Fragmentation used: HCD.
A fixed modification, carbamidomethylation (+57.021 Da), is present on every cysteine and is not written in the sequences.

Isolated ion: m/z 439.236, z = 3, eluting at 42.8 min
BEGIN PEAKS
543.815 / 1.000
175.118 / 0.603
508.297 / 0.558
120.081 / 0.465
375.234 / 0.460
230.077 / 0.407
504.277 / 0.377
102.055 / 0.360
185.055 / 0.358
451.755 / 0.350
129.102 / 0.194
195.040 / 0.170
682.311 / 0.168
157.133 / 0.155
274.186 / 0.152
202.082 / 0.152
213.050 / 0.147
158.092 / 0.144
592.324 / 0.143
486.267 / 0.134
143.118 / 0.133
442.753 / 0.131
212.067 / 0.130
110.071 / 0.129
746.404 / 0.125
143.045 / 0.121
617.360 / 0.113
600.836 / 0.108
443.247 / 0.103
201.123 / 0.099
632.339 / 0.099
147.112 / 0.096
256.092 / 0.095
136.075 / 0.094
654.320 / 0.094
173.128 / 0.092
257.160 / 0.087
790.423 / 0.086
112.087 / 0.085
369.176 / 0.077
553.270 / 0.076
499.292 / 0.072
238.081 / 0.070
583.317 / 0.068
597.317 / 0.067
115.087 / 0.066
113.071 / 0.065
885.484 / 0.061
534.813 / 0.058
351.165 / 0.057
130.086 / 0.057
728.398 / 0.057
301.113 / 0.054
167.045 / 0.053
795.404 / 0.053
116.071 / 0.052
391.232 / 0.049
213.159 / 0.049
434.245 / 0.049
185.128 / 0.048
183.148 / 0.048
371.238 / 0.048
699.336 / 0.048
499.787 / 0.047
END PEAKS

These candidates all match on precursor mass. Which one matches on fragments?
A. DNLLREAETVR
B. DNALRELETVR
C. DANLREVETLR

Choose B, DNALRELETVR.

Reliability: 0.99
Assignments:
y1 175.118
y2 274.186
y3 375.234
y4 504.277
y5 617.360
y6 746.404
y7++ 451.755
y8++ 508.297
y9++ 543.815
y10++ 600.836
b2 230.077
b3 301.113
b6 699.336
y1-NH3 158.092
y2-NH3 257.160
y4-H2O 486.267
y6-H2O 728.398
y7-NH3 885.484
y7-H2O++ 442.753
y7-NH3++ 443.247
y8-H2O++ 499.292
y8-NH3++ 499.787
y9-H2O++ 534.813
y10-NH3++ 592.324
b2-H2O 212.067
b2-NH3 213.050
b5-NH3 553.270
b6-NH3 682.311
b7-NH3 795.404
a2 202.082
int. AL-CO 157.133
int. TV-CO 173.128
int. AL 185.128
int. TV 201.123
immonium E 102.055
immonium R-NH3 112.087